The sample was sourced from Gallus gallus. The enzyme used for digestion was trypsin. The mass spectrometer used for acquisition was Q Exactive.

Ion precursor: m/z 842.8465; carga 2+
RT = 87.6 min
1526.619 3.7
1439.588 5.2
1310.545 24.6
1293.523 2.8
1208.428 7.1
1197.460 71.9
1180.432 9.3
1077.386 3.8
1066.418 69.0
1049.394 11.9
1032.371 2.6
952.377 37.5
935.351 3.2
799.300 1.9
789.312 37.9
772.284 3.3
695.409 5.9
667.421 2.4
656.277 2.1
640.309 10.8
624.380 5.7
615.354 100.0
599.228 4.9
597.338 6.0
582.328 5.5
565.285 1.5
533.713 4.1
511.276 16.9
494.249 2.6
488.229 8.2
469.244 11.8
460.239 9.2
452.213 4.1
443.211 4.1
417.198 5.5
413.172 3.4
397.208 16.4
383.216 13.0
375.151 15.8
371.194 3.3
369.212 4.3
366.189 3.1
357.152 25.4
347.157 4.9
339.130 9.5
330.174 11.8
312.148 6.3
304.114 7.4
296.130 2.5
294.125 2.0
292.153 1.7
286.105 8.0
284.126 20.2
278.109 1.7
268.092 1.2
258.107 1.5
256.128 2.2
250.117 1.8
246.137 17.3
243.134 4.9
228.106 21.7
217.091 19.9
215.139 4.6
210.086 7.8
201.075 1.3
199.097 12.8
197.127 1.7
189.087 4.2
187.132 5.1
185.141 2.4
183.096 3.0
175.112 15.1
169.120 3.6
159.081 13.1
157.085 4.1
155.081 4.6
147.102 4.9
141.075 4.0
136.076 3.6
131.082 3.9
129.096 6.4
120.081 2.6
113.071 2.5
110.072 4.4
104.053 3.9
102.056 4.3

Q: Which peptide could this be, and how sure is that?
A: ASSELMNYC(mmts)EQHAR 0.99

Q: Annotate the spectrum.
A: 383.216 (y3); 511.276 (y4); 789.312 (y6); 952.377 (y7); 1066.418 (y8); 533.713 (y8^2); 1197.460 (y9); 599.228 (y9^2); 1310.545 (y10); 1439.588 (y11); 1526.619 (y12); 375.151 (b4); 366.189 (y3-NH3); 494.249 (y4-NH3); 772.284 (y6-NH3); 935.351 (y7-NH3); 1049.394 (y8-NH3); 1180.432 (y9-NH3); 1293.523 (y10-NH3); 131.082 (a2); 347.157 (a4); 215.139 (EL-CO internal); 243.134 (EL internal); 258.107 (EQ internal); 286.105 (SSE-H2O internal); 304.114 (SSE internal); 417.198 (SSEL internal); 102.056 (imm E); 104.053 (imm M); 110.072 (imm H); 136.076 (imm Y)

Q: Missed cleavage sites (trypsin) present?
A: There are none.

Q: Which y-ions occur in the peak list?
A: y3, y4, y6, y7, y8, y9, y10, y11 and y12.

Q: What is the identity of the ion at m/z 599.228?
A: That peak, m/z 599.228, is y9^2: the last 9 residues (MNYCEQHAR), charge 2+.

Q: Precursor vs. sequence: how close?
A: Theoretical m/z = 842.8474, thus error = -1.1 ppm.